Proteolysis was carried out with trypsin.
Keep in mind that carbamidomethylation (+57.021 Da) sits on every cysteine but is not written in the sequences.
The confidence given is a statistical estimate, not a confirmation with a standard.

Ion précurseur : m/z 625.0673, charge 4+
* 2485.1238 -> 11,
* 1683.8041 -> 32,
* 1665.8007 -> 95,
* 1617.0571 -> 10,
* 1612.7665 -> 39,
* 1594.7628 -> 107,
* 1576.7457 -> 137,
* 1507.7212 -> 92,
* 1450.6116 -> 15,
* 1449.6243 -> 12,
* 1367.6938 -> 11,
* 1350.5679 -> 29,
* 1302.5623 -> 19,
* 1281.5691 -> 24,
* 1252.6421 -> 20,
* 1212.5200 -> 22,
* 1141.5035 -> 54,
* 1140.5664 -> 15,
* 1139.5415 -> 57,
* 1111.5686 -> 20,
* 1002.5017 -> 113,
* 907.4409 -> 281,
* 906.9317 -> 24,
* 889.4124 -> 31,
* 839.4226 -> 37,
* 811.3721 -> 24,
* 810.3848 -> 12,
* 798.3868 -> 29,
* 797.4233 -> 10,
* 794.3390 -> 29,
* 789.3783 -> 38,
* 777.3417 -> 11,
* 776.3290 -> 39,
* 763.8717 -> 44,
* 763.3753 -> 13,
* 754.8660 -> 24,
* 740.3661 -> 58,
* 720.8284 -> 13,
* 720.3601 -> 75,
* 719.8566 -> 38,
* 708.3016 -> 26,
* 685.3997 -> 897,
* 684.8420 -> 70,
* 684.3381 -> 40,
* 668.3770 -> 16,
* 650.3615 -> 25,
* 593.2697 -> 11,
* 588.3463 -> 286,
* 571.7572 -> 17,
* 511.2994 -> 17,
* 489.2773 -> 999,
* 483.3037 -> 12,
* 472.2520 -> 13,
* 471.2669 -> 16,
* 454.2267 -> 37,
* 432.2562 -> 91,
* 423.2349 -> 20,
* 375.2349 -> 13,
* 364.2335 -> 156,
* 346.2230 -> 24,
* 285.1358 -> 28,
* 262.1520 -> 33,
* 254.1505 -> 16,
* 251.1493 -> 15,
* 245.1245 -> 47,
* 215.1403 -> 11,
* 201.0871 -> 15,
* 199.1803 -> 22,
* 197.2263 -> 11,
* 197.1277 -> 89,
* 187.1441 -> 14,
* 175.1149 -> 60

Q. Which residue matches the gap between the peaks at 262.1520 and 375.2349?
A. Observed 113.0829, residue mass 113.0841, matched to leucine or isoleucine (L/I).

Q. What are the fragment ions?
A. 262.1520 (y2 +SR); 375.2349 (y3 +I); 432.2562 (y4 +G); 489.2773 (y5 +G); 588.3463 (y6 +V); 685.3997 (y7 +P); 364.2335 (b3 +LLH); 511.2994 (b4 +F); 740.3661 (b6 +ND); 1002.5017 (b8 +VY); 1252.6421 (b10 +HL); 684.3381 (b11^2 +D); 719.8566 (b12^2 +A); 763.3753 (b13^2 +S); 1612.7665 (b14 +S); 1683.8041 (b15 +A); 906.9317 (b16^2 +E); 245.1245 (y2-NH3); 471.2669 (y5-H2O); 472.2520 (y5-NH3); 668.3770 (y7-NH3); 797.4233 (y8-NH3); 346.2230 (b3-H2O); 1507.7212 (b13-H2O); 754.8660 (b13-NH3^2); 1594.7628 (b14-H2O); 798.3868 (b14-NH3^2); 1665.8007 (b15-H2O); 199.1803 (a2); 483.3037 (a4); 197.1277 (internal PV); 201.0871 (internal AE); 251.1493 (internal LH); 254.1505 (internal PVG); 285.1358 (internal HF)

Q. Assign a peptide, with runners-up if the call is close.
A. LLHFNDVYHLDASSAEPVGGISR
Probability correct: 99%
Close rivals: none found

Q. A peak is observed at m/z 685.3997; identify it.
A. The annotation at m/z 685.3997 is y7, which stands for the last 7 residues (PVGGISR), charge 1+.

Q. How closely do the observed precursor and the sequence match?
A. We calculate m/z 625.0672, so the error is +0.1 ppm.

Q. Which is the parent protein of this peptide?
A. 5'-nucleotidase (SMACR_07294, A0A8S8ZNS7), residues 39 to 61.

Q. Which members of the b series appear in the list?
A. b3, b4, b6, b8, b10, b11, b12, b13, b14, b15 and b16.